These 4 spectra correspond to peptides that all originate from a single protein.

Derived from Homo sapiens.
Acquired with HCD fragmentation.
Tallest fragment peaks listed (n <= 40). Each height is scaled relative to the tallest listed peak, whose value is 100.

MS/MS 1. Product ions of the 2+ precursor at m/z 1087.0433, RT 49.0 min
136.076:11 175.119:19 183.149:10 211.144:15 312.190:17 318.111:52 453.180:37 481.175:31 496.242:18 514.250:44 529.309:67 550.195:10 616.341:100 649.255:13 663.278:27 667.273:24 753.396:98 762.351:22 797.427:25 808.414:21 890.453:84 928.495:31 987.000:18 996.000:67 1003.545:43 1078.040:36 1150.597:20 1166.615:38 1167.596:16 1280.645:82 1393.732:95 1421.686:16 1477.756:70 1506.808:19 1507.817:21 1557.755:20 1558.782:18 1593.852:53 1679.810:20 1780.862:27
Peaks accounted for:
y1 +R 175.119
y5 529.309
y6 +S 616.341
y7 +H 753.396
y8 +H 890.453
y9 +L 1003.545
y10 +Y 1166.615
y11 +N 1280.645
y12 +I 1393.732
y13 +I 1506.808
y14 +S 1593.852
y14++ 797.427
y16++ +YV 928.495
b3 +AMD 318.111
b4 +Y 481.175
b6 +VS 667.273
b13 1557.755
b6-H2O 649.255
b7-H2O 762.351
a4 453.180
prec-H2O++ 1078.040
imm(Y) 136.076
y13 isotope 1507.817
Proposed peptide: AMDYVSIINYLHHSPVGTR
How sure: 99%
Other possibilities: n/a

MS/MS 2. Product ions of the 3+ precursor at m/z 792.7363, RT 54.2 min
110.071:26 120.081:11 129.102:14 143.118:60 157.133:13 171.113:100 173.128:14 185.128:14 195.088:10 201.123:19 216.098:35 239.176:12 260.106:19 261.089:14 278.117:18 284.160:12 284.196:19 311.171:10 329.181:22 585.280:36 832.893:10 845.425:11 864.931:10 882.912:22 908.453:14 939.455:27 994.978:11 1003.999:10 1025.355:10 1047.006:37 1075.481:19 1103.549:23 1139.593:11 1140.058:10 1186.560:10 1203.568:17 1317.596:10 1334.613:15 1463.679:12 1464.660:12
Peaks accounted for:
y2 +QM 278.117
y5 +HGL 585.280
y7 +FL 845.425
y9 +DD 1075.481
y10 +K 1203.568
y11 +M 1334.613
y12 +E 1463.679
y15++ +TSL 882.912
y16++ +L 939.455
y18++ +SQ 1047.006
y19++ +L 1103.549
b2 +VA 171.113
b3 +L 284.196
y2-H2O 260.106
y2-NH3 261.089
y10-NH3 1186.560
y11-NH3 1317.596
y17-NH3++ 994.978
a2 143.118
internal AL-CO 157.133
internal LS-CO 173.128
internal AL 185.128
internal HG 195.088
internal LS 201.123
internal SQ 216.098
internal LSQ-H2O 311.171
internal LSQ 329.181
imm(H) 110.071
imm(F) 120.081
Proposed peptide: VALSQLTSLEMKDDFLHGLQM
How sure: 99%
Other possibilities: n/a

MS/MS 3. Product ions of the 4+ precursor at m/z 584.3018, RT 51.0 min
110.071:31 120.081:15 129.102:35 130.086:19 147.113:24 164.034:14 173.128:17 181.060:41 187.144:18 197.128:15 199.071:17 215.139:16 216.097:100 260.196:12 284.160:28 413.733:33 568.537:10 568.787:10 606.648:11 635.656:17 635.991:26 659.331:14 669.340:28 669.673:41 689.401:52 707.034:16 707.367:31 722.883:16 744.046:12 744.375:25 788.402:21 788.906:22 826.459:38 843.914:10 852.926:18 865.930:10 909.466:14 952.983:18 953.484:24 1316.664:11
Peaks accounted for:
y1 +K 147.113
y2 +L 260.196
y6 689.401
y7 +H 826.459
y7++ 413.733
y11 1316.664
y12++ +K 722.883
y13++ +M 788.402
y14++ +E 852.926
y15++ +L 909.466
y15+++ 606.648
y16++ +S 952.983
y16+++ 635.656
y17+++ +T 669.340
y18+++ +L 707.034
b2 +SQ 216.097
y1-H2O 129.102
y1-NH3 130.086
y14-H2O++ 843.914
b2-NH3 199.071
internal LT-CO 187.144
internal LT-H2O 197.128
internal LT 215.139
imm(H) 110.071
imm(F) 120.081
y16+++ isotope 635.991
y17+++ isotope 669.673
y18+++ isotope 707.367
y13++ isotope 788.906
y16++ isotope 953.484
Proposed peptide: SQLTSLEMKDDFLHGLQMLK
How sure: 99%
Other possibilities: n/a

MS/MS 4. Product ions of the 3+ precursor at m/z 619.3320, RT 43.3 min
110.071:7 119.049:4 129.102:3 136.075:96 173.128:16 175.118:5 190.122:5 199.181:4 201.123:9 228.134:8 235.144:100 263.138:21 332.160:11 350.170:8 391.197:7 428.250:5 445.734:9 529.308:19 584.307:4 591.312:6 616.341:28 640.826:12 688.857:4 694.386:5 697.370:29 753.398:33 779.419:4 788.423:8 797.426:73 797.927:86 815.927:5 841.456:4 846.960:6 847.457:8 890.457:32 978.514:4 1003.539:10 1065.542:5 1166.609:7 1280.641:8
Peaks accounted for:
y1 +R 175.118
y5 529.308
y6 +S 616.341
y7 +H 753.398
y8 +H 890.457
y8++ 445.734
y9 +L 1003.539
y10 +Y 1166.609
y11 +N 1280.641
y11++ 640.826
y12++ +I 697.370
y14++ +SI 797.426
y15++ +V 846.960
b2 +YV 263.138
b3 +S 350.170
y12-NH3++ 688.857
y14-H2O++ 788.423
b3-H2O 332.160
a2 235.144
internal SI-CO 173.128
internal SI 201.123
internal IN 228.134
internal INY 391.197
internal SIIN 428.250
imm(H) 110.071
imm(Y) 136.075
y14++ isotope 797.927
y15++ isotope 847.457
Proposed peptide: YVSIINYLHHSPVGTR
How sure: 99%
Other possibilities: n/a

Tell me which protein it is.
Protein O-mannose kinase (POMK, Q9H5K3).

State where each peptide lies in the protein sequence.
VALSQLTSLEMKDDFLHGLQM (105-125), SQLTSLEMKDDFLHGLQMLK (108-127), AMDYVSIINYLHHSPVGTR (182-200), YVSIINYLHHSPVGTR (185-200).

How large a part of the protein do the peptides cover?
12% (42 of 350 residues).